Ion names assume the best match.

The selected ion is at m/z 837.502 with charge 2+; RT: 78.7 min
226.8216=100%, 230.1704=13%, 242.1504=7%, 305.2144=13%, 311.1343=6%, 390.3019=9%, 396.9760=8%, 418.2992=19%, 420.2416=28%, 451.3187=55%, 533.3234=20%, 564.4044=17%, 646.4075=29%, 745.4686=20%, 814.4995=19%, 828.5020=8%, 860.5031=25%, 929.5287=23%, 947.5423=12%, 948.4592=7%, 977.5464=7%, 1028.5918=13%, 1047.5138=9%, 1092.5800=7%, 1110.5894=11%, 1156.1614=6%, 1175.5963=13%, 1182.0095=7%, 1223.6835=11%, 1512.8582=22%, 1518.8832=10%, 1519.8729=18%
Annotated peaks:
305.2144	tag ion
420.2416	b1
451.3187	y1
533.3234	b2
564.4044	y2
646.4075	b3
745.4686	b4
814.4995	y4
828.5020	precursor-H2O++
860.5031	b5
929.5287	y5
947.5423	b6
1028.5918	y6
1092.5800	b7-H2O
1110.5894	b7
1223.6835	b8
Peptide candidates:
#1 [+304.2071]-DLIVDSYIK[+304.2071] (0.99)
Elemental formula: C65[13C]14H130N12[15N]4O22
Intensity explained: 54%
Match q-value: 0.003

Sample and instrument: The peptides result from digestion with trypsin. The data come from Orbitrap Fusion Lumos.